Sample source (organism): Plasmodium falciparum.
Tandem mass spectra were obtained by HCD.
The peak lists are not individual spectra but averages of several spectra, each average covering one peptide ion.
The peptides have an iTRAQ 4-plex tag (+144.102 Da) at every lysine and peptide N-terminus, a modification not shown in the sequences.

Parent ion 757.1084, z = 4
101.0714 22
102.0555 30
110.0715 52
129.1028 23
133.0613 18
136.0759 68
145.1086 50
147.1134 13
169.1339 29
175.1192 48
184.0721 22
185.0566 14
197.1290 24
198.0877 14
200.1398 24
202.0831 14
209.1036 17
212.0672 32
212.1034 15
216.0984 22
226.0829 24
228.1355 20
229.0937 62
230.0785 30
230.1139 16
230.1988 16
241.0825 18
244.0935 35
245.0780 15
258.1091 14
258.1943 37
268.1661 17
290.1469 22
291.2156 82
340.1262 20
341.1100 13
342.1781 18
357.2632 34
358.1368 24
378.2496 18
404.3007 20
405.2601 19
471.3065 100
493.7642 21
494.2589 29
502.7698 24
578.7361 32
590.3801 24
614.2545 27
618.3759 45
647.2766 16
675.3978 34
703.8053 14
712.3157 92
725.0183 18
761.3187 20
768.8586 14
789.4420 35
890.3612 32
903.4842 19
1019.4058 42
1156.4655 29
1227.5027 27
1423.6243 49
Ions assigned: 175.1192 [y1 +R], 290.1469 [y2 +D], 647.2766 [y5 +NNE], 761.3187 [y6 +N], 890.3612 [y7 +E], 1019.4058 [y8 +E], 1156.4655 [y9 +H], 578.7361 [y9++], 1227.5027 [y10 +A], 614.2545 [y10++], 1423.6243 [y12 +PV], 712.3157 [y12++], 768.8586 [y13++ +I], 258.1943 [b1 +I], 357.2632 [b2 +V], 471.3065 [b3 +N], 618.3759 [b4 +F], 675.3978 [b5 +G], 789.4420 [b6 +N], 903.4842 [b7 +N], 703.8053 [y12-NH3++], 230.1988 [a1], 590.3801 [a4], 169.1339 [PV-CO internal], 197.1290 [PV internal], 198.0877 [NT-H2O internal], 200.1398 [NI-CO internal], 209.1036 [AH internal], 212.1034 [TQ-H2O internal], 216.0984 [NT internal], 226.0829 [EN-H2O internal], 228.1355 [NI internal], 229.0937 [NN internal], 230.1139 [TQ internal], 244.0935 [EN internal], 245.0780 [ED internal], 258.1091 [QE internal], 268.1661 [PVA internal], 340.1262 [ENN-H2O internal], 342.1781 [NNI internal], 358.1368 [ENN internal], 101.0714 [immonium Q], 102.0555 [immonium E], 110.0715 [immonium H], 145.1086 [cleaved tag]
Possible peptides: {"IVNFGNNTQENNIPVAHEENNNEDR": "99%"}
Modified residues: only the fixed ones
Share of listed intensity explained: 73%